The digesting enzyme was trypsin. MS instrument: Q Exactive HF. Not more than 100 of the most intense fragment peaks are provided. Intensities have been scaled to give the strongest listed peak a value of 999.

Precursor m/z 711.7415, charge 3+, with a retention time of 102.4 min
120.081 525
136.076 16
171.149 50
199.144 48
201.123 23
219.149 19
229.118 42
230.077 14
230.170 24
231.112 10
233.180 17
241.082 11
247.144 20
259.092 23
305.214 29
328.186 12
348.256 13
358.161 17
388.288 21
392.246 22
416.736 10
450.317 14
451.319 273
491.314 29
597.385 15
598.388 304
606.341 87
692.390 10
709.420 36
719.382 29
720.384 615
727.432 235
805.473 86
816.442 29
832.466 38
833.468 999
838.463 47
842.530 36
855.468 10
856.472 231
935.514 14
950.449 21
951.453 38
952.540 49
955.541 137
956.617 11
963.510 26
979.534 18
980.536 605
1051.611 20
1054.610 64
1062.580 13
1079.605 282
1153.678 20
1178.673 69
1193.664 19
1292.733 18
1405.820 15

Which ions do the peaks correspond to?
120.08 = immonium F; 171.15 = int VV-CO; 199.14 = int VV; 201.12 = int VE-CO; 219.15 = int FV-CO; 229.12 = int VE; 230.08 = int DN; 241.08 = int EE-H2O; 247.14 = int FV; 259.09 = int EE; 305.21 = whole tag; 328.19 = int VVE; 358.16 = int VEE; 392.25 = b1+; 451.32 = y1+; 491.31 = b2+; 598.39 = y2+; 606.34 = b3+; 692.39 = a4+; 709.42 = y3-H2O+; 720.38 = b4+; 727.43 = y3+; 805.47 = a5+; 816.44 = b5-NH3+; 833.47 = b5+; 838.46 = y4-H2O+; 856.47 = y4+; 952.54 = a6+; 955.54 = y5+; 963.51 = b6-NH3+; 980.54 = b6+; 1051.61 = a7+; 1054.61 = y6+; 1062.58 = b7-NH3+; 1079.61 = b7+; 1153.68 = y7+; 1178.67 = b8+

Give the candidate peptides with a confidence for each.
[TMTpro]-SVDNLFVVVEEFK[TMTpro] 0.99